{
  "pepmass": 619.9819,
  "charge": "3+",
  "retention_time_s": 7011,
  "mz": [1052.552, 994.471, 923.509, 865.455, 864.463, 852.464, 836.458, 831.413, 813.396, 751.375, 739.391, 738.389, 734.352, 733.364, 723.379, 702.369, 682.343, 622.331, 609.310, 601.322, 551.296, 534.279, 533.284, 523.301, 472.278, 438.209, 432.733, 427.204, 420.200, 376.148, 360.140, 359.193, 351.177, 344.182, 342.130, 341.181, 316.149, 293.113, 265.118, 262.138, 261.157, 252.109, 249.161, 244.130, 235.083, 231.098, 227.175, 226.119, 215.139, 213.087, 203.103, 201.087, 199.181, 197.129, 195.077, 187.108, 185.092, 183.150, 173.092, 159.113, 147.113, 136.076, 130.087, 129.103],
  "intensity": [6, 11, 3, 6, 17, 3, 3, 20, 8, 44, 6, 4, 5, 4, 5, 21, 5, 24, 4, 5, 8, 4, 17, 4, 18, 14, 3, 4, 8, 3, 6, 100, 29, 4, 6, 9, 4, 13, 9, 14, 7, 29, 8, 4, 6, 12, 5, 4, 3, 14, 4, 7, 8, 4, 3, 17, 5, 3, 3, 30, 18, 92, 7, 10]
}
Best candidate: NHVSIAELYETELPDK
Assignment confidence: very strong
Molecular formula: C82H128N20O29 | Theoretical neutral mass: 1856.9156 Da | Intensity explained: 87% | Backbone bonds with an ion: 14 of 15 | From protein: Alpha-soluble NSF attachment protein (snap-1, Q18921) | Taxon: Caenorhabditis elegans | Measured neutral mass: 1856.924 Da | Residues whose order the peaks leave open: N1-H2
Fragment assignments: 129.103 -> y(1)-H2O, 130.087 -> y(1)-NH3, 136.076 -> immonium Y, 147.113 -> y(1), 159.113 -> internal-VS-CO, 173.092 -> internal-AE-CO, 185.092 -> internal-PD-CO, 187.108 -> internal-VS, 201.087 -> internal-AE, 203.103 -> internal-ET-CO, 213.087 -> internal-PD, 231.098 -> internal-ET, 235.083 -> b(2)-NH3, 244.130 -> y(2)-H2O, 252.109 -> b(2), 262.138 -> y(2), 265.118 -> internal-YE-CO, 293.113 -> internal-YE, 341.181 -> y(3)-H2O, 342.130 -> internal-ETE-H2O, 344.182 -> internal-TEL, 351.177 -> b(3), 359.193 -> y(3), 360.140 -> internal-ETE, 420.200 -> b(4)-H2O, 432.733 -> b(8) 2+, 438.209 -> b(4), 472.278 -> y(4), 523.301 -> a(5), 533.284 -> b(5)-H2O, 551.296 -> b(5), 601.322 -> y(5), 622.331 -> b(6), 702.369 -> y(6), 723.379 -> a(7), 733.364 -> b(7)-H2O, 734.352 -> b(7)-NH3, 751.375 -> b(7), 813.396 -> y(7)-H2O, 831.413 -> y(7), 836.458 -> a(8), 864.463 -> b(8), 994.471 -> y(8)

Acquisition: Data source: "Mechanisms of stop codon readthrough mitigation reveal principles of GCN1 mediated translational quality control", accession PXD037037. The study covers Caenorhabditis elegans and Homo sapiens. Worm lysates were used for GFP-Trap or UV-crosslinked biotinylated-probe mRNA pull-down. Bound proteins were digested on-bead with the iST kit (trypsin) and measured label-free on a Q Exactive HF. Digestion protease: trypsin. Mass spectrometer Q Exactive HF, fragmentation HCD.